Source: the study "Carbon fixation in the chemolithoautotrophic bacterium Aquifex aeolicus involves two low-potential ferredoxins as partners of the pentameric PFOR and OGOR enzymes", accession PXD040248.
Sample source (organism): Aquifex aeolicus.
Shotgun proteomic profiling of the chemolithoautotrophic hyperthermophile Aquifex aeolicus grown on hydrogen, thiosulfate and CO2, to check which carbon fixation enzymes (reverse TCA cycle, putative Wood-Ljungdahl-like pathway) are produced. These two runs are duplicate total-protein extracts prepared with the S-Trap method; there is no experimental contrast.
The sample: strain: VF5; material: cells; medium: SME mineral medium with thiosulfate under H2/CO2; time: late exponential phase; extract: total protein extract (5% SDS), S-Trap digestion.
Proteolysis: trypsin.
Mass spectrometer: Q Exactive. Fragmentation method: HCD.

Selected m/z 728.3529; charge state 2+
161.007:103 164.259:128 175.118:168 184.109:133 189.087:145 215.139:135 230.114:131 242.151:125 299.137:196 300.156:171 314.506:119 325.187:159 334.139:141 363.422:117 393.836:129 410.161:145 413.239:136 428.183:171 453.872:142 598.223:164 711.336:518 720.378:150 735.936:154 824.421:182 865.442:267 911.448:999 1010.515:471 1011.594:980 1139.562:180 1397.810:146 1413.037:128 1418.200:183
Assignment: AGTSEVSISQDFSK - 90%
PTMs: none | Chemical formula: C61H98N16O25 | Calculated mass: 1454.6889 Da | Bonds covered: 6 of 13 | Protein match: Flagellar hook-associated protein 2 (fliD, O67805) | Residues: 256-269 | Organism: Aquifex aeolicus
Labelled peaks:
y6: 711.336
y7: 824.421
y8: 911.448
y9: 1010.515
y10: 1139.562
b3: 230.114
b4-H2O: 299.137
b5-H2O: 428.183